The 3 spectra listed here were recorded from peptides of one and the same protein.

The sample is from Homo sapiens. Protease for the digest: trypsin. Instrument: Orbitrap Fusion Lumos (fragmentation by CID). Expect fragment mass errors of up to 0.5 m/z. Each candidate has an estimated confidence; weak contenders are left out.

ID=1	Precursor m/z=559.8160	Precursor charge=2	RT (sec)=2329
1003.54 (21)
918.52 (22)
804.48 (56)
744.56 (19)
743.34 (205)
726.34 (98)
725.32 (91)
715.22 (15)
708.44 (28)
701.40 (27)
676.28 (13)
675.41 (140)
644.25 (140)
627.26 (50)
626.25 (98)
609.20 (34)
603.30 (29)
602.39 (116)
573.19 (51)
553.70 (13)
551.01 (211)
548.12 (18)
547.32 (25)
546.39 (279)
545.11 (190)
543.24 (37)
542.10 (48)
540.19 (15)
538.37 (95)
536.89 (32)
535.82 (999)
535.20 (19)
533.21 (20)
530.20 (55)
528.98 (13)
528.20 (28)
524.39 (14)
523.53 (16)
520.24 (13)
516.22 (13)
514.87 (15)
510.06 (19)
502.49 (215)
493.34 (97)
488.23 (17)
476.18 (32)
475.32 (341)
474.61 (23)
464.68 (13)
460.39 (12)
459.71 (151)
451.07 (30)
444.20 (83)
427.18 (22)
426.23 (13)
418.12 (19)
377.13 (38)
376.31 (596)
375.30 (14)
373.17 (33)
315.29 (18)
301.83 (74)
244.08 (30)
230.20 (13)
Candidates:
#1 SLNEEAVK[+229.1629] [99%]
Ion assignments: 376.31 = y1+; 377.13 = y1+ isotope; 427.18 = b4-NH3+; 444.20 = b4+; 459.71 = y6++; 475.32 = y2+; 476.18 = y2+ isotope; 546.39 = y3+; 547.32 = y3+ isotope; 551.01 = parent-H2O++; 573.19 = b5+; 626.25 = b6-H2O+; 644.25 = b6+; 675.41 = y4+; 676.28 = y4+ isotope; 725.32 = b7-H2O+; 726.34 = b7-NH3+; 743.34 = b7+; 804.48 = y5+; 918.52 = y6+

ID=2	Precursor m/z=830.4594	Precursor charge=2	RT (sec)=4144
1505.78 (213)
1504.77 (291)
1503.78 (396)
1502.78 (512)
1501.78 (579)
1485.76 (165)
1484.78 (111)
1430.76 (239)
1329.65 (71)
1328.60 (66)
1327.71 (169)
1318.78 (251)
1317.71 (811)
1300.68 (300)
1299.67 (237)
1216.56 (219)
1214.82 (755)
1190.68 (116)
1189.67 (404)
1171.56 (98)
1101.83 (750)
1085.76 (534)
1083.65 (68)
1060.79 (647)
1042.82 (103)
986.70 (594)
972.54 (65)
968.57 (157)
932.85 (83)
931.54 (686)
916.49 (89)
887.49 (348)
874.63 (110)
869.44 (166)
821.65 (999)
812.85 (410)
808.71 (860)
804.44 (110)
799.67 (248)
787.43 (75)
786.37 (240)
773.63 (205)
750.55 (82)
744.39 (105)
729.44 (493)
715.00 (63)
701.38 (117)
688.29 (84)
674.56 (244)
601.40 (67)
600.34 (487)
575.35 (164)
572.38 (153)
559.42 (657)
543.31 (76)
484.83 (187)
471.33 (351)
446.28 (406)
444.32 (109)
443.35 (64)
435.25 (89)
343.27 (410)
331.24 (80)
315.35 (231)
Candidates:
#1 [+229.1629]-IQEEGTVVELTGR [99%]
Ion assignments: 315.35 = a1+; 343.27 = b1+; 443.35 = a2+; 446.28 = y4+; 471.33 = b2+; 572.38 = a3+; 575.35 = y5+; 600.34 = b3+; 601.40 = b3+ isotope; 674.56 = y6+; 701.38 = a4+; 729.44 = b4+; 773.63 = y7+; 786.37 = b5+; 787.43 = b5+ isotope; 821.65 = parent-H2O++; 869.44 = b6-H2O+; 874.63 = y8+; 887.49 = b6+; 931.54 = y9+; 968.57 = b7-H2O+; 986.70 = b7+; 1060.79 = y10+; 1085.76 = b8+; 1171.56 = y11-H2O+; 1189.67 = y11+; 1190.68 = y11+ isotope; 1214.82 = b9+; 1299.67 = y12-H2O+; 1317.71 = y12+; 1318.78 = y12+ isotope; 1327.71 = b10+; 1328.60 = b10+ isotope; 1485.76 = b12+

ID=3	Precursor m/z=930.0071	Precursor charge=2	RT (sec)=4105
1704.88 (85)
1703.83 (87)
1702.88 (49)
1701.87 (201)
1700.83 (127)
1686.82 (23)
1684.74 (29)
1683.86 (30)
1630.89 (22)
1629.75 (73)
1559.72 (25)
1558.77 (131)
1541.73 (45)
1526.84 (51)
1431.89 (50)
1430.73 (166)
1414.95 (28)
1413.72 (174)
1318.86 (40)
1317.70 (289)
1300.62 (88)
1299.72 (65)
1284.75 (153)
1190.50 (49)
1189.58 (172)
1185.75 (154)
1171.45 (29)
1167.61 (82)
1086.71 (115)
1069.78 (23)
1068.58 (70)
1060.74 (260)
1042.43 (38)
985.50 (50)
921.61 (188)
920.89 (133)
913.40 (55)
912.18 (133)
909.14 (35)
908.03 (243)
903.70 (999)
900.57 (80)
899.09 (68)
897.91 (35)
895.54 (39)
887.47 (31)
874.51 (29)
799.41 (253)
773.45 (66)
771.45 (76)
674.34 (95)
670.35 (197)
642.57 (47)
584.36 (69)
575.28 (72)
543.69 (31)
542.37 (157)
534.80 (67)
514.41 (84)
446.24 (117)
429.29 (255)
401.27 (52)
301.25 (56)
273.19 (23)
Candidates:
#1 [+229.1629]-AQIQEEGTVVELTGR [99%]
Ion assignments: 273.19 = a1+; 301.25 = b1+; 401.27 = a2+; 429.29 = b2+; 446.24 = y4+; 514.41 = a3+; 542.37 = b3+; 575.28 = y5+; 670.35 = b4+; 674.34 = y6+; 771.45 = a5+; 773.45 = y7+; 799.41 = b5+; 874.51 = y8+; 900.57 = a6+; 920.89 = parent-H2O++; 985.50 = b7+; 1060.74 = y10+; 1068.58 = b8-H2O+; 1086.71 = b8+; 1167.61 = b9-H2O+; 1185.75 = b9+; 1189.58 = y11+; 1190.50 = y11+ isotope; 1284.75 = b10+; 1299.72 = y12-H2O+; 1300.62 = y12-NH3+; 1317.70 = y12+; 1318.86 = y12+ isotope; 1413.72 = b11+; 1430.73 = y13+; 1431.89 = y13+ isotope; 1526.84 = b12+; 1541.73 = y14-NH3+; 1558.77 = y14+; 1559.72 = y14+ isotope

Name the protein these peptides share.
Alpha-2-macroglobulin (A2M, P01023).

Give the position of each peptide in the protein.
AQIQEEGTVVELTGR (324-338), IQEEGTVVELTGR (326-338), SLNEEAVK (1169-1176).

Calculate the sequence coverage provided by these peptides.
Sequence coverage is 2% (23 of 1474 residues).